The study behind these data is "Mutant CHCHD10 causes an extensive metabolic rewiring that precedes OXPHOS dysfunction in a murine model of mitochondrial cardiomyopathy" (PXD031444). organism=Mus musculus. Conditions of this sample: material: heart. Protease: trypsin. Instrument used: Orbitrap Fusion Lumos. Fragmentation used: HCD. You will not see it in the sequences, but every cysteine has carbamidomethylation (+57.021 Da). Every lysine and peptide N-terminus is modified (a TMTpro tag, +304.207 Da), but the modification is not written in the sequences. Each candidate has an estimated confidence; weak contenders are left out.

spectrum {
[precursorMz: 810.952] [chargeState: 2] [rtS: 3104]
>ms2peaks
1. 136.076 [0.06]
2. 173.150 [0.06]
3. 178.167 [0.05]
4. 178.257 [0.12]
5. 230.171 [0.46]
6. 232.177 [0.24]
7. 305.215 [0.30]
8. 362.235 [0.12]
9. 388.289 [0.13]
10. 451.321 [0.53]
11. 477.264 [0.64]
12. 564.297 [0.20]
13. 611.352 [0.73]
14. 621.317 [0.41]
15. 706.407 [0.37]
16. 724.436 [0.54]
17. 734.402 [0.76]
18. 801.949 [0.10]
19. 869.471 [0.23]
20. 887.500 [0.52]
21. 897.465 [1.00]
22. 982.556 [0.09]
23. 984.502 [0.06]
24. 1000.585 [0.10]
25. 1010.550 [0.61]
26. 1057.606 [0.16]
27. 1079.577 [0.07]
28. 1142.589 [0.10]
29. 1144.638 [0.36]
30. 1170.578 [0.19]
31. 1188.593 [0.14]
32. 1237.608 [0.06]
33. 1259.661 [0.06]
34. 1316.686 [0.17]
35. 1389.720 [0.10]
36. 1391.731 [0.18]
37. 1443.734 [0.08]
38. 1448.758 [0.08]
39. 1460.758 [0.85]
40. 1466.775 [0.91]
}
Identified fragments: b6 at 897.47 | b5 at 734.40 | y2 at 611.35 | b2 at 477.26 | b7 at 1010.55 | y3 at 724.44 | y1 at 451.32 | y4 at 887.50 | b4 at 621.32 | a5 at 706.41 | y7 at 1144.64 | cleaved tag at 305.22 | a6 at 869.47 | b3 at 564.30 | b8 at 1170.58 | y6 at 1057.61 | b1 at 362.24 | prec-H2O++ at 801.95 | a8 at 1142.59 | y5 at 1000.59 | a7 at 982.56 | imm(Y) at 136.08 | y8 at 1259.66
Match: GDSGLYLCK [confident, 99%]
Modified residues: only the fixed ones; Chemical formula: C59[13C]14H119N13[15N]4O21S; Calculated mass: 1619.8838 Da; Share of listed intensity explained: 69%; Bonds covered: 8 of 8; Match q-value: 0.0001; From protein: Titin (Ttn, A2ASS6); Precursor neutral mass: 1619.889 Da